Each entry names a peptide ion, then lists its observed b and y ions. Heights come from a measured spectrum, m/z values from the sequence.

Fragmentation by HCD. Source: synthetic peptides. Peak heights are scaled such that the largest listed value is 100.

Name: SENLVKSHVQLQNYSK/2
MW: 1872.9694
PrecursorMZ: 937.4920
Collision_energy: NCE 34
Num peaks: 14
147.113 19 y1
217.082 31 b2
234.145 28 y2
331.125 100 b3
444.209 63 b4
543.277 21 b5
639.310 20 y5
739.392 23 b13^2+
752.394 21 y6
820.923 18 b14^2+
895.463 17 b8
979.521 23 y8
1203.612 48 y10
1331.707 42 y11

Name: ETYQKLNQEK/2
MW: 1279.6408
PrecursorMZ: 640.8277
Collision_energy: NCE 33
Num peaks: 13
147.113 40 y1
231.098 28 b2
276.155 22 y2
404.214 21 y3
444.251 10 y7^2+
518.257 48 y4
525.783 43 y8^2+
576.306 37 y9^2+
631.341 84 y5
759.436 100 y6
763.398 13 b6
887.495 41 y7
1050.558 39 y8

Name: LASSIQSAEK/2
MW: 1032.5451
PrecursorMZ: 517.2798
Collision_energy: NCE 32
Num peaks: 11
147.113 23 y1
185.128 48 b2
272.160 6 b3
347.193 4 y3
425.219 4 y8^2+
434.225 15 y4
562.283 16 y5
675.367 16 y6
762.399 14 y7
849.431 100 y8
920.468 34 y9

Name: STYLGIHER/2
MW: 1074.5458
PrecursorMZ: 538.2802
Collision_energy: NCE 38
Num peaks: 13
175.119 33 y1
189.087 13 b2
304.162 8 y2
306.167 2 y5^2+
352.150 4 b3
362.709 5 y6^2+
441.220 21 y3
444.240 2 y7^2+
554.305 10 y4
611.326 100 y5
724.410 59 y6
887.473 36 y7
988.521 2 y8

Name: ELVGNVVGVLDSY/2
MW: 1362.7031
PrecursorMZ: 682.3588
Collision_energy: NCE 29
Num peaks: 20
182.081 85 y1
243.134 18 b2
269.113 100 y2
342.202 10 b3
384.140 19 y3
399.224 4 b4
497.224 24 y4
513.267 10 b5
596.293 5 y5
612.335 33 b6
653.314 9 y6
711.404 17 b7
752.383 16 y7
768.425 21 b8
851.451 6 y8
867.493 30 b9
980.578 6 b10
1095.604 7 b11
1121.584 2 y11
1182.636 2 b12

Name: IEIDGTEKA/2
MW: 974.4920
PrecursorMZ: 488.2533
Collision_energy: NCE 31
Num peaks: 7
218.150 22 y2
243.134 88 b2
347.193 9 y3
505.262 35 y5
620.289 48 y6
733.373 100 y7
862.415 42 y8

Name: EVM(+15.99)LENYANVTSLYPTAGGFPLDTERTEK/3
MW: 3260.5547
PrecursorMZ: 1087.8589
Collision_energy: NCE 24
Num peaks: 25
229.118 1 b2
376.154 3 b3
489.238 1 b4
533.304 1 y4
544.783 2 y9^2+
618.280 1 b5
675.338 1 y12^2+
732.323 1 b6
763.394 1 y6
809.907 7 y15^2+
891.439 2 y16^2+
895.387 1 b7
947.981 1 y17^2+
966.424 1 b8
991.497 1 y18^2+
991.505 1 y8
1042.021 2 y19^2+
1088.558 100 y9
1091.555 1 y20^2+
1148.576 1 y21^2+
1184.095 3 y22^2+
1265.627 2 y23^2+
1322.648 2 y24^2+
1443.711 1 y26^2+
1618.807 1 y15

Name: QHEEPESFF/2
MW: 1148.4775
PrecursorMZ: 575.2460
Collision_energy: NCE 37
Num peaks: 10
166.086 100 y1
266.125 12 b2
311.135 5 b5^2+
313.155 20 y2
395.167 13 b3
524.210 19 b4
621.263 14 b5
750.305 11 b6
837.337 10 b7
984.406 33 b8

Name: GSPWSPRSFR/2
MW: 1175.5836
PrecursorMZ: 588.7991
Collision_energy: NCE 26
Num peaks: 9
175.119 47 y1
331.690 7 y5^2+
375.206 8 y6^2+
516.772 100 y8^2+
560.288 18 y9^2+
662.373 9 y5
749.405 7 y6
768.379 7 b7
1002.479 36 b9